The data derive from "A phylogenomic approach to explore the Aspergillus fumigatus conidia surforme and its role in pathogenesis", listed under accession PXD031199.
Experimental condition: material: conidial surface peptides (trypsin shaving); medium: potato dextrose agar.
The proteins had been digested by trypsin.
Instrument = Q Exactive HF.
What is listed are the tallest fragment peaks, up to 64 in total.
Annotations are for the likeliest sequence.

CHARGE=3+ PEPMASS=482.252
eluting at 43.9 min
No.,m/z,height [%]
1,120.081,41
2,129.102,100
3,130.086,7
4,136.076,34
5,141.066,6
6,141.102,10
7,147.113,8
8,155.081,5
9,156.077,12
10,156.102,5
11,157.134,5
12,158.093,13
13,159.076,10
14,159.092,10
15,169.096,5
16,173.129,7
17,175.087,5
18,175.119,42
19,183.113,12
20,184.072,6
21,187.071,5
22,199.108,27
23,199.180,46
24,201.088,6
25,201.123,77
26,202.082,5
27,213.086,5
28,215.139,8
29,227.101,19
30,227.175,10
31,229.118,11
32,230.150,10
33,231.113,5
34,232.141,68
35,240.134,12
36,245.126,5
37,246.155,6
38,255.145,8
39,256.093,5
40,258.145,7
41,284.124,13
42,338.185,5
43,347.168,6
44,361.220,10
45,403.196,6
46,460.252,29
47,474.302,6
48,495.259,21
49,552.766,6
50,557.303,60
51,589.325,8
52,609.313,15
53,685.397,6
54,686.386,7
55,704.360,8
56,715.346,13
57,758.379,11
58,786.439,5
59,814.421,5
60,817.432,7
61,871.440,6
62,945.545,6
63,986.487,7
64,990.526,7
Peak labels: 120.081: imm(F) | 158.093: y1-NH3 | 175.119: y1 | 201.123: a2 | 229.118: b2 | 245.126: y2-NH3 | 284.124: internal PEG | 460.252: y4 | 557.303: y5 | 685.397: y6 | 786.439: y7 | 990.526: y9
Match: DLPEGFTKPPTSR
How sure: near certain
Modified residues: none | Molecular formula: C64H101N17O21 | Theoretical neutral mass: 1443.7358 Da | Intensity explained: 32% | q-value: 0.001 | Specificity: one end was not made by the enzyme